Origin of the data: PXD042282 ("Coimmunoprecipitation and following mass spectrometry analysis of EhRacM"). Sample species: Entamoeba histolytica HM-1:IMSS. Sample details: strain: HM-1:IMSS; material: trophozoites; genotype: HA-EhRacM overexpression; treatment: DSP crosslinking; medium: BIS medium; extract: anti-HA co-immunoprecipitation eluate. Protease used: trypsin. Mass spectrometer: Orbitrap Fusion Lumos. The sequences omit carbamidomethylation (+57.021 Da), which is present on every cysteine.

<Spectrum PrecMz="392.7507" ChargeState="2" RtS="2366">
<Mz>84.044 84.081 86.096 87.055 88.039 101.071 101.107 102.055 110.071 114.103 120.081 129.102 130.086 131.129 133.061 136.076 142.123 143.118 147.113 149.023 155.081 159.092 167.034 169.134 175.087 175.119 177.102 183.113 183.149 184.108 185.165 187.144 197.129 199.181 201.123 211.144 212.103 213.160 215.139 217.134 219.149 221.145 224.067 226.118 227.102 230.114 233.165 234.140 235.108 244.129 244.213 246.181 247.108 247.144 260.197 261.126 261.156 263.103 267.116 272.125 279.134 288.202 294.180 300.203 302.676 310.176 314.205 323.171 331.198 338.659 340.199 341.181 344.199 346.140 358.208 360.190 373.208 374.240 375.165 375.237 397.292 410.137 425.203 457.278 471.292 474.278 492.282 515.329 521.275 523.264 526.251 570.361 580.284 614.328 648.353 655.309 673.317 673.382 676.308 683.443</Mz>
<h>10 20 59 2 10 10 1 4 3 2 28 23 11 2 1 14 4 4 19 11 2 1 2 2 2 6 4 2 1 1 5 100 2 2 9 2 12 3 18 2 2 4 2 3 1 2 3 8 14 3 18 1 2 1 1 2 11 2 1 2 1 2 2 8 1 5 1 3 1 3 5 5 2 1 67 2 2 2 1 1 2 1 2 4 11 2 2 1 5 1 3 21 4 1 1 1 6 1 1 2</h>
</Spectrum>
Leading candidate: TIVLPNK (confidence 0.99)
PTMs: none; Elemental formula: C36H65N9O10; Theoretical neutral mass: 783.4854 Da; Backbone bonds with an ion: 6 of 6; Organism: Entamoeba histolytica; Neutral mass: 783.487 Da
Assigned peaks: 147.11 (y1), 261.16 (y2), 358.21 (y3), 471.29 (y4), 570.36 (y5), 683.44 (y6), 215.14 (b2), 314.21 (b3), 129.10 (y1-H2O), 130.09 (y1-NH3), 244.13 (y2-NH3), 340.20 (y3-H2O), 341.18 (y3-NH3), 197.13 (b2-H2O), 187.14 (a2), 183.15 (int(LP-CO)), 184.11 (int(PN-CO)), 185.17 (int(IV-CO)), 211.14 (int(LP)), 212.10 (int(PN)), 213.16 (int(IV)), 84.08 (imm. K-NH3), 86.10 (imm. L/I), 87.06 (imm. N), 101.11 (imm. K)